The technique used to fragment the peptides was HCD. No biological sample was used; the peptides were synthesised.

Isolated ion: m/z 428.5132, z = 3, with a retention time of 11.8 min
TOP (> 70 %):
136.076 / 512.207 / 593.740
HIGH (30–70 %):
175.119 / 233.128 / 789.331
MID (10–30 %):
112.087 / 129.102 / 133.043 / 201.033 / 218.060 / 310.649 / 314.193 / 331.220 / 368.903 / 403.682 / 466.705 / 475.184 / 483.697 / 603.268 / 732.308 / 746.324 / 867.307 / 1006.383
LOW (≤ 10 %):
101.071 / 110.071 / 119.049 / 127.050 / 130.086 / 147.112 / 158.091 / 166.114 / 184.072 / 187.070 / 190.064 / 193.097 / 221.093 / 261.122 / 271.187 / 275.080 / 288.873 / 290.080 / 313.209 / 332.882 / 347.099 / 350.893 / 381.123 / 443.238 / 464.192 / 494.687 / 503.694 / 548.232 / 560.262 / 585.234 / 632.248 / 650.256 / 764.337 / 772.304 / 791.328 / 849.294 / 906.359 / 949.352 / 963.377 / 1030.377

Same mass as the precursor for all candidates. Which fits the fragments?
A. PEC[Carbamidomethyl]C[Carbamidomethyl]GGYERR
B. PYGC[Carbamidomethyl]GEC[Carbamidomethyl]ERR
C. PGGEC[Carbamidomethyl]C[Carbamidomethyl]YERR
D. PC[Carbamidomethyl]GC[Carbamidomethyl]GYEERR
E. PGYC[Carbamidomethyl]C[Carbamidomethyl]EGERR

B fits best. Matched b and y ions: 4 for A, 9 for B, 4 for C, 4 for D and 6 for E.

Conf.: 0.99
Peak labels:
imm R-NH3	112.087
imm C(cam)	133.043
imm Y	136.076
y1-NH3+	158.091
y2++	166.114
y1+	175.119
int GE	187.070
int GC[Carbamidomethyl]-CO	190.064
int YG-CO	193.097
int GC[Carbamidomethyl]	218.060
int YG	221.093
a2+	233.128
b2+	261.122
int GC[Carbamidomethyl]G	275.080
int EC[Carbamidomethyl]	290.080
y4++	310.649
y2-H2O+	313.209
y2-NH3+	314.193
y2+	331.220
int YGC[Carbamidomethyl]	381.123
y6++	403.682
y3-NH3+	443.238
y7-NH3++	475.184
y7++	483.697
y8-NH3++	503.694
y8++	512.207
y9++	593.740
y4-NH3+	603.268
y5-NH3+	732.308
y6-NH3+	789.331
y8-NH3+	1006.383